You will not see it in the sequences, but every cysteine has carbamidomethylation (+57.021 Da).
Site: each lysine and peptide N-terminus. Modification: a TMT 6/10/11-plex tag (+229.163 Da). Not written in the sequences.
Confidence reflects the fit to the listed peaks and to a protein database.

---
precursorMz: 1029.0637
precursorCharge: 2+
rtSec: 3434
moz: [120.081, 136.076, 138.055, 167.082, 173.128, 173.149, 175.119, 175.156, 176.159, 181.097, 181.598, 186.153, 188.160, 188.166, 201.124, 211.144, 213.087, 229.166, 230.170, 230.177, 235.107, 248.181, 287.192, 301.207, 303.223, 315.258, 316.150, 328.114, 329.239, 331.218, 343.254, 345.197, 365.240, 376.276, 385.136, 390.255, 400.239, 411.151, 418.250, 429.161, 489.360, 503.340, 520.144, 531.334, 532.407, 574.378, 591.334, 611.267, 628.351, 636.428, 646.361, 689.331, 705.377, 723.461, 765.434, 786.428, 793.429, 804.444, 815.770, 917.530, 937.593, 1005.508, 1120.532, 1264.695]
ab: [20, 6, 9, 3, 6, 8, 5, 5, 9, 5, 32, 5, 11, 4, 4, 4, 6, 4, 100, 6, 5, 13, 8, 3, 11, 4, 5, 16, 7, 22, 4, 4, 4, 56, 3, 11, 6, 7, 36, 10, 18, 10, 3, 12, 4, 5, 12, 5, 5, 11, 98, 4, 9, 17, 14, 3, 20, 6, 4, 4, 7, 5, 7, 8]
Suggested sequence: TSIDFPDDTLSFIK - 99%
Calculated mass: 2056.1134 Da | Mass error: -0.3 ppm | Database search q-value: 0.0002 | Protein match: Semaphorin 6D (Sema6d, A0A0G2JZC4) | Stretches of unproven order: P6-D7, T9-L10
Annotation: {"120.081": "immonium F", "173.128": "internal SI-CO", "201.124": "internal SI", "213.087": "internal PD", "230.170": "intact tag", "235.107": "internal SF", "303.223": "a1", "316.150": "internal SID", "328.114": "internal PDD", "331.218": "b1", "376.276": "y1", "390.255": "a2", "400.239": "b2-H2O", "418.250": "b2", "429.161": "internal PDDT", "489.360": "y2", "503.340": "a3", "531.334": "b3", "628.351": "b4-H2O", "636.428": "y3", "646.361": "b4", "723.461": "y4", "765.434": "a5", "793.429": "b5", "937.593": "y6", "1005.508": "b7", "1120.532": "b8", "1264.695": "y9"}

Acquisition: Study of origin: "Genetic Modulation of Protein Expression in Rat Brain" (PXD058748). The analysed material came from Rattus norvegicus. Experimental condition: material: whole brain. The proteins had been digested by trypsin. Instrument = Orbitrap Fusion; fragmentation = HCD.